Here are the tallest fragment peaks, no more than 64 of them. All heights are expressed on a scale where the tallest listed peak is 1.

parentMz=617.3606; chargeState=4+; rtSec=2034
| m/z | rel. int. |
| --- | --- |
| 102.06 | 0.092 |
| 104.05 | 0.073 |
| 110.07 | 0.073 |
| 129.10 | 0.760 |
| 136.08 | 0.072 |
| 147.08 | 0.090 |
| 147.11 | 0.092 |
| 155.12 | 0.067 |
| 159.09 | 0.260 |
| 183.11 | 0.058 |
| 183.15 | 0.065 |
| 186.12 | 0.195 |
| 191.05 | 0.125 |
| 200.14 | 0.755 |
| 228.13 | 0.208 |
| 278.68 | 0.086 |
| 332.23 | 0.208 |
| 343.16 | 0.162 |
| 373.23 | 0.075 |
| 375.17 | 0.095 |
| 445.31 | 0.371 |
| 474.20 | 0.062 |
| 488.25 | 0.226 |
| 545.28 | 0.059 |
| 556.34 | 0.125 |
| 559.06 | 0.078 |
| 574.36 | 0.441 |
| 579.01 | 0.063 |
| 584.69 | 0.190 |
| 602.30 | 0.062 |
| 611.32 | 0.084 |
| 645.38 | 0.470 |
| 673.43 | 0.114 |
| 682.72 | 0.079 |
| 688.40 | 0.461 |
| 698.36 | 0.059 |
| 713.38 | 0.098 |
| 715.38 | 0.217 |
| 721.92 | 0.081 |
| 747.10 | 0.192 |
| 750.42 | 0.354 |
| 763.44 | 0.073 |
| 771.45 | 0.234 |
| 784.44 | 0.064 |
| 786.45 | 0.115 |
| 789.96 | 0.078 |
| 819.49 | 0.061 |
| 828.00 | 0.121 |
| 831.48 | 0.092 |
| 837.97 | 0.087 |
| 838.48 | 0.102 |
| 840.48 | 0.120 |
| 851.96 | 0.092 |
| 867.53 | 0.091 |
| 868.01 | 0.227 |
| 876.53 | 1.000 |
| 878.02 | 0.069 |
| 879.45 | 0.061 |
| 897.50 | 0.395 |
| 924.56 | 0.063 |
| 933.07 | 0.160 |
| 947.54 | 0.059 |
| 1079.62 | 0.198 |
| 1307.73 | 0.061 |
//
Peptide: NIDMKIPLVVRLEGTNVEIGKK [almost certain]
Calculated monoisotopic mass: 2465.4040 Da | Protein match: Succinate--CoA ligase [ADP-forming] subunit beta (sucC, B2UMH5) | Order not fixed by the main ion series: N1-I2, V10-G14, G20-K21
Fragment assignments:
- 147.11: y1
- 332.23: y3
- 445.31: y4
- 574.36: y5
- 673.43: y6
- 721.92: y13++
- 771.45: y14++
- 828.00: y15++
- 876.53: y16++
- 584.69: y16+++
- 933.07: y17++
- 747.10: y20+++
- 228.13: b2
- 343.16: b3
- 474.20: b4
- 602.30: b5
- 715.38: b6
- 789.96: b14++
- 840.48: b15++
- 897.50: b16++
- 129.10: y1-H2O
- 556.34: y5-H2O
- 278.68: y5-H2O++
- 819.49: y15-NH3++
- 868.01: y16-NH3++
- 698.36: b6-NH3
- 831.48: b15-H2O++
- 200.14: a2
- 186.12: int GK
- 373.23: int MKI
- 375.17: int DMK
- 488.25: int IDMK
- 102.06: immonium E
- 104.05: immonium M

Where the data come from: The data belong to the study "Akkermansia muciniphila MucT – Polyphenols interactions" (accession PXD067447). Origin (species): Akkermansia muciniphila ATCC BAA-835. Experimental condition: strain: MucT (ATCC BAA-835); material: cells; medium: basal medium; treatment: vehicle control; time: 21 h. Proteolytic enzyme: trypsin. Recorded with HCD fragmentation (instrument: Orbitrap Exploris 480).